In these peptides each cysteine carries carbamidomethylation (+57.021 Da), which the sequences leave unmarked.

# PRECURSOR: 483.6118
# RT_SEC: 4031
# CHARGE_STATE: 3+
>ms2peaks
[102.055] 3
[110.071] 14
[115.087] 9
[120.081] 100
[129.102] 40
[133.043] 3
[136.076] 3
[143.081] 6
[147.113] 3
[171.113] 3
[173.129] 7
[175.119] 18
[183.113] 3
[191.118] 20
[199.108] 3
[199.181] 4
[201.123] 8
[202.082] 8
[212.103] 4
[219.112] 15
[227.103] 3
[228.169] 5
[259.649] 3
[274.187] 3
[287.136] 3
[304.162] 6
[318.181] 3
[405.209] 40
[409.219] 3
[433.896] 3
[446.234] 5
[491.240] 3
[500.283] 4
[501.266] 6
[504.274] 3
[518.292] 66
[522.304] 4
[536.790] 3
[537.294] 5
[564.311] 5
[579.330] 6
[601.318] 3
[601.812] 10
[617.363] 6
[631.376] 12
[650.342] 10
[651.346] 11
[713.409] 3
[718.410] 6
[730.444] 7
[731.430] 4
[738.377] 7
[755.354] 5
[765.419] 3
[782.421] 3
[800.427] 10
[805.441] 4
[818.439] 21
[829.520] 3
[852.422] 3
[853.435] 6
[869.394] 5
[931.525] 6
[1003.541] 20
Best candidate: FAVKPTSSILTER - 90%
Modifications: none
Formula: C65H109N17O20
Precursor error: +7.0 ppm
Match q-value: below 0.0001
Precursor neutral mass: 1447.814 Da
Ion assignments:
102.055  immonium E
120.081  immonium F
171.113  internal AV
173.129  internal SI-CO
175.119  y1
183.113  internal SI-H2O
191.118  a2
199.108  internal PT
201.123  internal SI
219.112  b2
228.169  internal VK
259.649  y4++
287.136  y2-NH3
304.162  y2
318.181  b3
405.209  y3
500.283  y4-H2O
501.266  y4-NH3
518.292  y4
631.376  y5
718.410  y6
800.427  b8-H2O
805.441  y7
818.439  b8
931.525  b9
1003.541  y9

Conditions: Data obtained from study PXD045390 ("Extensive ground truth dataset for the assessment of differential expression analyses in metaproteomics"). Digestion of the proteins employed trypsin. How were the spectra acquired? On Orbitrap Exploris 480, using HCD.